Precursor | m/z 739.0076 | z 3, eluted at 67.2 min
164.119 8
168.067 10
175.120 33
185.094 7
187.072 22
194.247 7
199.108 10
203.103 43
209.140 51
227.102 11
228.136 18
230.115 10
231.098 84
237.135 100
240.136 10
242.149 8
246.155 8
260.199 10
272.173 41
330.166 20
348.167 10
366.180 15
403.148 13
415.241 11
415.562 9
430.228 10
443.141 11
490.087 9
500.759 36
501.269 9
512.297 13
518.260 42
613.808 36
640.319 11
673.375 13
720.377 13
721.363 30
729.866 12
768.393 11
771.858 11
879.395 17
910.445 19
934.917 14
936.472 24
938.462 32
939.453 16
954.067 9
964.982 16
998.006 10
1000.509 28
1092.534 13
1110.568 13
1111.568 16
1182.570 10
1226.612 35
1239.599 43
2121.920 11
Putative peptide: TEVQTDDAEPEPTESKGEPR
Estimated confidence: probable
Molecular formula: C90H143N25O40 | Error: +3.9 ppm | Share of listed intensity explained: 36% | Observed mass: 2214.001 Da
Labelled peaks:
175.12  y1
203.10  a2
231.10  b2
272.17  y2
330.17  b3
403.15  int TDDA
500.76  y9²⁺
613.81  y11²⁺
673.38  y6
879.40  b16²⁺
934.92  y17-NH3²⁺
1000.51  y9
1226.61  y11
Apparently also in the isolation window: HVESIGDPEHISR (2+, m/z 738.37): b2 237.14, b3 366.18, y4 512.30, y8 910.45, y11 1239.60

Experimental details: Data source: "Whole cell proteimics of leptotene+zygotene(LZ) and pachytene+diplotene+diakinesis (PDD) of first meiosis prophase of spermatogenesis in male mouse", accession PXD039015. Derived from Mus musculus. Cleavage enzyme: trypsin. Recorded with HCD fragmentation (instrument: Q Exactive Plus).